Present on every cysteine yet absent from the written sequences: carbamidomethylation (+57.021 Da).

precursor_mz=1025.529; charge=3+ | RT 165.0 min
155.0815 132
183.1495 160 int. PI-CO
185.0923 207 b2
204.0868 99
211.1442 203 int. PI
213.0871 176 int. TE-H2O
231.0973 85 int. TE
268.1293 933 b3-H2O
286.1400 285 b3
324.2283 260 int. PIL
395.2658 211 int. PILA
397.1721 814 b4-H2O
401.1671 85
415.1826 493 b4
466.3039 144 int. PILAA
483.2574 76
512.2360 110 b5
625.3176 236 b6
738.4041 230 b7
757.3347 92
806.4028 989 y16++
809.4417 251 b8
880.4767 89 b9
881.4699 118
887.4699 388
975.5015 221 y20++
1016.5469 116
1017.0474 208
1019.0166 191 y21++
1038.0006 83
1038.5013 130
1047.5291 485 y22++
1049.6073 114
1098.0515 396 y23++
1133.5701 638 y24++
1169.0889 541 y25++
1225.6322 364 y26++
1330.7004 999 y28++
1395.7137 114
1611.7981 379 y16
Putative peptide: (+42.01)-AATEPILAATGSPAAVPPEKLEGAGSSSAPER - 90%
Modified residues: acetylation on the N-terminus; Molecular formula: C132H216N36O48; Theoretical neutral mass: 3073.5568 Da; Cleavages seen: 12 of 31; From protein: SCAN domain-containing protein 1 (SCAND1, P57086); Species: Homo sapiens; Residues whose order the peaks leave open: A1-A2, P13-V16, P17-R32

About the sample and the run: Sample: Homo sapiens. The study asks how loss of mitochondrial DNA affects the whole cell by comparing rho0 cells with their parental osteosarcoma line 143B.TK-. Proteome, phosphoproteome and ubiquitinome were quantified by SILAC with label-swap replicates, so each run holds a mix of both cell lines. Targeted metabolomics by MRM was done alongside. Conditions of this sample: material: cells; strain: 143B.TK- and its rho0 derivative (mixed); method: SILAC labelling, Q Exactive; silac mix: rho0 cells versus parental 143B.TK- cells. Digestion protease: trypsin. Dissociation method: HCD.